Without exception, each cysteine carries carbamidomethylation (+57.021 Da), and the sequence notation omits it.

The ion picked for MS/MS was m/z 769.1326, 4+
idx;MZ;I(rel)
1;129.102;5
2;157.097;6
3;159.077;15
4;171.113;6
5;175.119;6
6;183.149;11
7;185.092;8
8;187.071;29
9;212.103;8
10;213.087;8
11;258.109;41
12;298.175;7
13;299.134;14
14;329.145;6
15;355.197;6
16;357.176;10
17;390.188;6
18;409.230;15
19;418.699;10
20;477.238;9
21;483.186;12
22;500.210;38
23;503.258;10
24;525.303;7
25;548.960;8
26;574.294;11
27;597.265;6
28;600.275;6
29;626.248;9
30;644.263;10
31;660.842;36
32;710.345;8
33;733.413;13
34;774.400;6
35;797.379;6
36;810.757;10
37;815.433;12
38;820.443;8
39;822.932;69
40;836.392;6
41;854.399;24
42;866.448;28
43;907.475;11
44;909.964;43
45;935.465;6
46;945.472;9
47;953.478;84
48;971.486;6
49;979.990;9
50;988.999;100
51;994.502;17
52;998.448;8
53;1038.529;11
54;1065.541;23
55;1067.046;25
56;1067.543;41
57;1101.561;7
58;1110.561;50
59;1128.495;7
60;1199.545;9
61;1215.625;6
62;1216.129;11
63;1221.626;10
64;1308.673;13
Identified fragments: 175.119 -> y1 +R; 503.258 -> y5; 574.294 -> y6 +A; 815.433 -> y9 +AAV; 660.842 -> y13(2+); 774.400 -> y15(2+) +NL; 822.932 -> y16(2+) +P; 548.960 -> y16(3+); 866.448 -> y17(2+) +S; 909.964 -> y18(2+) +S; 953.478 -> y19(2+) +S; 988.999 -> y20(2+) +A; 1038.529 -> y21(2+) +V; 1067.046 -> y22(2+) +G; 1110.561 -> y23(2+) +S; 1215.625 -> y25(2+) +PL; 810.757 -> y25(3+); 329.145 -> b4; 644.263 -> b8; 854.399 -> b10 +PL; 998.448 -> b12 +SG; 979.990 -> y20-H2O(2+); 1101.561 -> y23-H2O(2+); 626.248 -> b8-H2O; 836.392 -> b10-H2O; 129.102 -> int(GV-CO); 157.097 -> int(GV); 159.077 -> int(AS); 171.113 -> int(VA); 185.092 -> int(SP); 187.071 -> int(DA); 212.103 -> int(NP); 258.109 -> int(DAA); 298.175 -> int(PLS); 299.134 -> int(SPN); 355.197 -> int(PLSG); 357.176 -> int(DAAV); 500.210 -> int(PSSGGN); 525.303 -> int(PLSGVA); 1067.543 -> y22(2+) isotope; 1216.129 -> y25(2+) isotope
Call: GSPSSGGNPLSGVASSSPNLPHRDAAVAGSSPR (0.99)
Modified residues: none | Molecular formula: C126H205N43O47 | Monoisotopic mass: 3072.4973 Da | Explained intensity: 79% | Backbone bonds with an ion: 16 of 32 | Source protein: Phosphatidylinositol polyphosphate 5-phosphatase type IV (INPP5E, Q9NRR6) | Location: 152-184 | Protein's organism: Homo sapiens | Observed mass: 3072.501 Da | Order taken from the database: G1-S4, S5-N8, P9-L10, N19-L20, P21-D24, A25-V27, G29-P32

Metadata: Sample species: Homo sapiens. Enzymatic digestion was performed using trypsin. Acquired with HCD fragmentation.